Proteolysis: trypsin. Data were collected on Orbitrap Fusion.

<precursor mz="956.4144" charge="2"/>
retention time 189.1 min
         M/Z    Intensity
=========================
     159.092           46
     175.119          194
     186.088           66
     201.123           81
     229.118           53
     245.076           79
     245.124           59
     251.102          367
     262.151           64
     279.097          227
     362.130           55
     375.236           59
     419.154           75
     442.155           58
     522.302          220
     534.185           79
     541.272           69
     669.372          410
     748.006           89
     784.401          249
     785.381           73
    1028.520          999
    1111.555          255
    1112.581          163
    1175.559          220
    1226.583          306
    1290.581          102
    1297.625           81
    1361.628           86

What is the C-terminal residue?
Arginine, i.e. R.

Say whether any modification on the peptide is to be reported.
Yes. Modification entry: oxidation on M8.

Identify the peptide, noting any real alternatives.
DYTGNADM[+15.9949]PFDFFLSR
Confidence in the match: confident, 99%
Competing matches: -

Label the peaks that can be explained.
175.119 y1; 262.151 y2; 375.236 y3; 522.302 y4; 669.372 y5; 784.401 y6; 1028.520 y8; 1175.559 y9; 1290.581 y10; 1361.628 y11; 279.097 b2; 245.124 y2-NH3; 1111.555 y9-CH4SO; 1226.583 y10-CH4SO; 1297.625 y11-CH4SO; 362.130 b3-H2O; 419.154 b4-H2O; 534.185 b5-NH3; 251.102 a2; 186.088 int(NA); 201.123 int(LS)

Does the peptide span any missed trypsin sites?
The peptide contains none.

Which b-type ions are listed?
b2.

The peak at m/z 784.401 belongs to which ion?
The identity of the m/z 784.401 peak is y6: the last 6 residues (DFFLSR), charge 1+.

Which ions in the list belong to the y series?
y1, y2, y3, y4, y5, y6, y8, y9, y10 and y11.